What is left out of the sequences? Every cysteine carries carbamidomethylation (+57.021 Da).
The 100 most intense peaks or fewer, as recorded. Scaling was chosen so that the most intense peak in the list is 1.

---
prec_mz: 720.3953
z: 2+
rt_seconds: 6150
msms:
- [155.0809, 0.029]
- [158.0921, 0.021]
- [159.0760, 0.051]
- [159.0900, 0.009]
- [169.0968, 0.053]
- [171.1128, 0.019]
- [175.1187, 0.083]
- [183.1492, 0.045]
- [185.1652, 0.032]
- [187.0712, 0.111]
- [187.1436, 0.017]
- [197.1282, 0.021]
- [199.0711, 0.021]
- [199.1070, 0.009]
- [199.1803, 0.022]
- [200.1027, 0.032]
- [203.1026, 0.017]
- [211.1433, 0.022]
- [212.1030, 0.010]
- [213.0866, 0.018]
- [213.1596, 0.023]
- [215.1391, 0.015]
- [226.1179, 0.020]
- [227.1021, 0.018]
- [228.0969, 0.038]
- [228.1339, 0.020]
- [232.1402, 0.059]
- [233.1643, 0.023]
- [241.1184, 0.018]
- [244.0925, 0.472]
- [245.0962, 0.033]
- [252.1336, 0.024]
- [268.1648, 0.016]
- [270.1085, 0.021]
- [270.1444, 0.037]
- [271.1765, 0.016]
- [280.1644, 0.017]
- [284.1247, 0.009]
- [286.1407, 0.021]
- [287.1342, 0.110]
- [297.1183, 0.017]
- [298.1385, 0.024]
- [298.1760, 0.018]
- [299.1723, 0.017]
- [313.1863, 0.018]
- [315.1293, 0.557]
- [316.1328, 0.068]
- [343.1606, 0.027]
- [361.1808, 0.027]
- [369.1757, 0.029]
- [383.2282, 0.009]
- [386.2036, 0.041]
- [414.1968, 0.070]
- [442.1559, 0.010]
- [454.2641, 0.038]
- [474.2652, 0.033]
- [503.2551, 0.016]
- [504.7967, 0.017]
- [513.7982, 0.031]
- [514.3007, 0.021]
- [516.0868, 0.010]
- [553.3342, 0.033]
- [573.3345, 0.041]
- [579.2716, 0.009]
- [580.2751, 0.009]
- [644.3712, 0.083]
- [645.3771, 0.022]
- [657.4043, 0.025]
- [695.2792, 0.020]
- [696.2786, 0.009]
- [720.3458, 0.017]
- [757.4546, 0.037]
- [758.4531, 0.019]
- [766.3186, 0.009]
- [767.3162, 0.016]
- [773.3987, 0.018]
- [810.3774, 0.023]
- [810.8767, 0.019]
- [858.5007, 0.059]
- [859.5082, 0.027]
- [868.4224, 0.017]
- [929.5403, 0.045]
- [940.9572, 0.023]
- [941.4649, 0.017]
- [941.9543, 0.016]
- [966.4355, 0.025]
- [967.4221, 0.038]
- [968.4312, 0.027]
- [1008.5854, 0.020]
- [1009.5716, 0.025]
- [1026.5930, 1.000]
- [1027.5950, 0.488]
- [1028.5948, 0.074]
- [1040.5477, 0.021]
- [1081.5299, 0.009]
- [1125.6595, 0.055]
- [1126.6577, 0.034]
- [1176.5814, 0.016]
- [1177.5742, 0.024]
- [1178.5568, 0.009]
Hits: {"DAGAVPATIAVIEGR": "almost certain"}
Chemical formula: C62H106N18O21 | Calculated mass: 1438.7780 Da | Bond coverage: 13 of 14 | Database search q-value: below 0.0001 | Protein match: Pseudouridine-5'-phosphate glycosidase (psuG, Q5LRR4) | Position in protein: 50-64 | Taxon: Ruegeria pomeroyi | Residues whose order the peaks leave open: D1-A2
What each peak is:
158.0921 y1-NH3
159.0760 a2
169.0968 internal-PA
171.1128 internal-AV
175.1187 y1
185.1652 internal-VI-CO
187.0712 b2
187.1436 internal-TI-CO
197.1282 internal-VP
200.1027 internal-AGA
213.1596 internal-VI
215.1391 internal-TI
228.1339 internal-GAV
232.1402 y2
244.0925 b3
245.0962 b3 13C
252.1336 internal-PAT-H2O
268.1648 internal-AVP
270.1444 internal-PAT
287.1342 a4
297.1183 b4-H2O
299.1723 internal-AGAV
315.1293 b4
316.1328 b4 13C
361.1808 y3
383.2282 internal-PATI
386.2036 a5
414.1968 b5
454.2641 internal-PATIA
474.2652 y4
504.7967 y10-H2O++
513.7982 y10++
514.3007 y10++ 13C
553.3342 internal-PATIAV
573.3345 y5
644.3712 y6
645.3771 y6 13C
757.4546 y7
758.4531 y7 13C
858.5007 y8
859.5082 y8 13C
929.5403 y9
1008.5854 y10-H2O
1009.5716 y10-NH3
1026.5930 y10
1027.5950 y10 13C
1028.5948 y10 13C2
1125.6595 y11
1126.6577 y11 13C

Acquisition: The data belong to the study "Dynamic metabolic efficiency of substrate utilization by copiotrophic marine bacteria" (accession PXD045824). The study's record names Alteromonas macleodii and Ruegeria pomeroyi DSS-3. Sample conditions: strain: DSS-3; material: cells; medium: acetate. Proteins were digested with trypsin. The instrument was Orbitrap Fusion.